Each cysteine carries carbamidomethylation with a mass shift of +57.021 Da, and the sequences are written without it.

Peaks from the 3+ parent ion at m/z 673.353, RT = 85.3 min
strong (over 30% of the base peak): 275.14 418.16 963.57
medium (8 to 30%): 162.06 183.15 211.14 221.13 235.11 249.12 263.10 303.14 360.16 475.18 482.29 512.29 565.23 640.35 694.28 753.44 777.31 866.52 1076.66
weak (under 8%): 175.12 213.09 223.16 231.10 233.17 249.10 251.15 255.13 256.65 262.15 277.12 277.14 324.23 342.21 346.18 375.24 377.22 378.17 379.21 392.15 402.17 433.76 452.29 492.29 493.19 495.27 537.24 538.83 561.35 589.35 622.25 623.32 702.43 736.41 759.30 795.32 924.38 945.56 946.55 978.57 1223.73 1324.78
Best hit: (ac)-M(ox)LDFETFLPILQHISR, very strong, 99%
Modified residues: acetylation on the N-terminus and oxidation on M1 | Molecular formula: C93H144N22O26S | Backbone bonds with an ion: 14 of 15 | Organism: Homo sapiens | Measured neutral mass: 2017.037 Da | Order not fixed by the main ion series: M1-L2
Matched peaks:
* 162.06 = a1
* 175.12 = y1
* 183.15 = int LP-28
* 211.14 = int LP
* 213.09 = int ET-18
* 221.13 = int TF-28
* 223.16 = int HI-28
* 231.10 = int ET
* 235.11 = int DF-28
* 249.12 = int TF
* 251.15 = int HI
* 256.65 = y4^2
* 262.15 = y2
* 263.10 = int DF
* 275.14 = a2
* 277.12 = int FE
* 303.14 = b2
* 324.23 = int LPI
* 360.16 = int FET-18
* 375.24 = y3
* 377.22 = y6^2
* 378.17 = int FET
* 379.21 = int LQH
* 392.15 = int DFE
* 418.16 = b3
* 433.76 = y7^2
* 452.29 = int PILQ
* 482.29 = y8^2
* 492.29 = int ILQH
* 493.19 = int DFET
* 495.27 = y4-17
* 512.29 = y4
* 537.24 = a4
* 538.83 = y9^2
* 565.23 = b4
* 589.35 = int PILQH
* 623.32 = y5-17
* 640.35 = y5
* 694.28 = b5
* 702.43 = int PILQHI
* 736.41 = y6-17
* 753.44 = y6
* 777.31 = b6-18
* 795.32 = b6
* 866.52 = y7
* 924.38 = b7-18
* 945.56 = y8-18
* 946.55 = y8-17
* 963.57 = y8
* 1076.66 = y9
* 1223.73 = y10
* 1324.78 = y11

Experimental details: Taxonomy: Homo sapiens. Recorded for this sample: clinical group: histologically normal; time: fetal; material: heart; extract: SDS-PAGE gel protein fractionation; method: gel fractionation, LTQ Orbitrap Velos; fraction: 20. Digestion: trypsin. Fragmented using HCD.